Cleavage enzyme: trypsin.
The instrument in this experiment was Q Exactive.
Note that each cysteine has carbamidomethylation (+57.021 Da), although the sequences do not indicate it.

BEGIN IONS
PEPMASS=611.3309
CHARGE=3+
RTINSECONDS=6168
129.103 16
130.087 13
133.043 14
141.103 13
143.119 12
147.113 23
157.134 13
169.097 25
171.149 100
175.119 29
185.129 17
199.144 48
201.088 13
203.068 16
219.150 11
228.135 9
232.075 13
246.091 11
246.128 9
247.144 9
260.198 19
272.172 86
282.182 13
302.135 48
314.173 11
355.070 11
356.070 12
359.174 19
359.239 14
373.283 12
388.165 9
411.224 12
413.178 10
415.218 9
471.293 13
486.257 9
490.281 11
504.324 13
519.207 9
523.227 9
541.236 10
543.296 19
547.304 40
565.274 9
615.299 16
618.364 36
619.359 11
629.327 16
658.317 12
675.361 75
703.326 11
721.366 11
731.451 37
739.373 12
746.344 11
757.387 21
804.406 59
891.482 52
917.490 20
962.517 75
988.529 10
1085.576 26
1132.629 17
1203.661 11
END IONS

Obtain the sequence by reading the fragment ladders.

Since the precursor at m/z 611.3309 has charge 3+, its neutral mass is 1830.971 Da.

y ladder (C-terminus first), start = water + proton (19.018):
y1 147.113: +128.095 = K
y2 260.198: +113.085 = L/I
y3 373.283: +113.085 = L/I
y4 504.324: +131.041 = M
y5 618.364: +114.040 = N
y6 731.451: +113.087 = L/I
y7 891.482: +160.031 = C(+57.02)
y8 962.517: +71.035 = A
y10 1132.629: +170.112 = a gap consistent with A + V, or G + L/I
y11 1203.661: +71.032 = A
Last y ion to whole peptide (MH+): 628.32 = an unresolved gap

The b-ion series, read from the N-terminus, with a start of 1.007 (one proton):
b2 199.144: +198.137 = possibly V + V
b? 629.327: +430.183 = an unresolved gap
b? 757.387: +128.060 = a gap consistent with Q, or A + G

Between the cleavages of b 757.387 and y 1132.629, by the precursor mass: 57.03 = G
Between the cleavages of b 757.387 and y 962.517, by the precursor mass: 113.08 = L/I

That gives [gap 198.137][gap 430.183]AGLACLNMLLK; these steps do not settle the rest. L stands for leucine or isoleucine, which have the same mass.

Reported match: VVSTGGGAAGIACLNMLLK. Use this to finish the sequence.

VV weighs 198.137, for the gap of 198.137.
STGGGA weighs 430.181, for the gap of 430.183.
Total: 1830.970 Da calculated, 1830.971 Da from the precursor.

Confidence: very strong
Marked peaks:
m/z 129.103: y1-H2O
m/z 130.087: y1-NH3
m/z 133.043: imm(C(cam))
m/z 147.113: y1
m/z 171.149: a2
m/z 199.144: b2
m/z 260.198: y2
m/z 359.174: internal-LNM
m/z 373.283: y3
m/z 388.165: internal-CLN
m/z 504.324: y4
m/z 519.207: internal-CLNM
m/z 618.364: y5
m/z 629.327: b8
m/z 731.451: y6
m/z 739.373: b10-H2O
m/z 757.387: b10
m/z 891.482: y7
m/z 962.517: y8
m/z 1132.629: y10
m/z 1203.661: y11
Apparently also in the isolation window: SDVLAEMPAIEGAGMALR, 3+, precursor 610.98. Ions: y1 175.119, b2 203.068, b3 302.135, y3 359.239, b4 415.218, b5 486.257, y4 490.281, y5 547.304, b6 615.299, y7 675.361, b7 746.344, y8 804.406, y9 917.490, y10 988.529, y11 1085.576